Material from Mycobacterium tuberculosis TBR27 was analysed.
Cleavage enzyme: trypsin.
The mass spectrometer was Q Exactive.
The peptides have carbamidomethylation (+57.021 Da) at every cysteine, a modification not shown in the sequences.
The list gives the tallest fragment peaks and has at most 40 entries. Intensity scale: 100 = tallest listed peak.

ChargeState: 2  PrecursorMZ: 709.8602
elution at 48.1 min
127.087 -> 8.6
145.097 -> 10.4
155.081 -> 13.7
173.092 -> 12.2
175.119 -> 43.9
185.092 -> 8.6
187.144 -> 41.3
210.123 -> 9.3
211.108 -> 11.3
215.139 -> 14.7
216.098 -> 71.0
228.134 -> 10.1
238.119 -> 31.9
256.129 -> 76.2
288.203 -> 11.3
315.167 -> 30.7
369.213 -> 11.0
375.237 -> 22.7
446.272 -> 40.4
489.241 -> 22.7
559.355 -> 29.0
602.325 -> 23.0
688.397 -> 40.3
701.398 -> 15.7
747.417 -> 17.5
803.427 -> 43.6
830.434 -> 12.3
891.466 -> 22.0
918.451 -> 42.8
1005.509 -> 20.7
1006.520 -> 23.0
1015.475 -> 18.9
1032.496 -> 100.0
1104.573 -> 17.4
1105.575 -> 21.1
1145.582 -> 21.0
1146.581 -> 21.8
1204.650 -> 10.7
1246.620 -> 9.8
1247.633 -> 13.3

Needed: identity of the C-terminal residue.
Arginine, i.e. R.

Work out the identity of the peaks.
175.119 = y1 +R | 288.203 = y2 +L | 375.237 = y3 +S | 446.272 = y4 +A | 559.355 = y5 +I | 688.397 = y6 +E | 803.427 = y7 +D | 918.451 = y8 +D | 1032.496 = y9 +N | 1145.582 = y10 +L | 1246.620 = y11 +T | 173.092 = b2 +AT | 1015.475 = y9-NH3 | 155.081 = b2-H2O | 256.129 = b3-H2O | 369.213 = b4-H2O | 145.097 = a2 | 187.144 = int. TL-CO | 215.139 = int. TL | 228.134 = int. LN | 1146.581 = y10 M+1 | 1247.633 = y11 M+1

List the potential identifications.
ATTLNDDEIASLR (confident, 99%)